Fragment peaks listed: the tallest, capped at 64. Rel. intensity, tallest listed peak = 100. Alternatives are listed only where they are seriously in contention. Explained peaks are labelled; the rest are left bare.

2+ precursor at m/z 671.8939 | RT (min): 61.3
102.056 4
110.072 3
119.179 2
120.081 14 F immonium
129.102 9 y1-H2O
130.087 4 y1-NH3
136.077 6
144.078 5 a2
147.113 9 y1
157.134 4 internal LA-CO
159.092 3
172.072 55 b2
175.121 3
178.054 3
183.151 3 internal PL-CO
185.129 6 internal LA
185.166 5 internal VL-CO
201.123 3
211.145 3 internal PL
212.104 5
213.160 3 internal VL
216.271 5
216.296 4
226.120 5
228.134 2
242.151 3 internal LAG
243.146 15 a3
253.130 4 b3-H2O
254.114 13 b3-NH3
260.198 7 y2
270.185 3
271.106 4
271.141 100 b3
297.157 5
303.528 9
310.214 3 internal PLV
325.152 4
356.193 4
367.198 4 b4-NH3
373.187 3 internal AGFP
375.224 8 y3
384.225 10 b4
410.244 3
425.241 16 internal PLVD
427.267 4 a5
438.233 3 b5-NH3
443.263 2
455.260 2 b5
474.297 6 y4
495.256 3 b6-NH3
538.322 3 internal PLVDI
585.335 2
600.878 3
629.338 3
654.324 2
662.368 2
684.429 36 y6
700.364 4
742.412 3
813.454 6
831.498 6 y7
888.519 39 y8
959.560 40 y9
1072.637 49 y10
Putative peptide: NGVLAGFPLVDIK
Reliability: confident
PTMs: none
Elemental formula: C63H103N15O17
Monoisotopic mass: 1341.7656 Da
Mass error: +5.7 ppm
Intensity explained: 82%
Cleavages seen: 10 of 12
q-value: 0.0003

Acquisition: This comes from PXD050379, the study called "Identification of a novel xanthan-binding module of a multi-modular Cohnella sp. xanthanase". The sample comes from Cohnella sp. Sample conditions: strain: 56 VKM B-36720; genome: JAZDQE000000000; material: culture supernatant (secretome); extract: in-gel tryptic digest. Digested with trypsin. The fragmentation method was HCD, and the measurements were made on Q Exactive HF.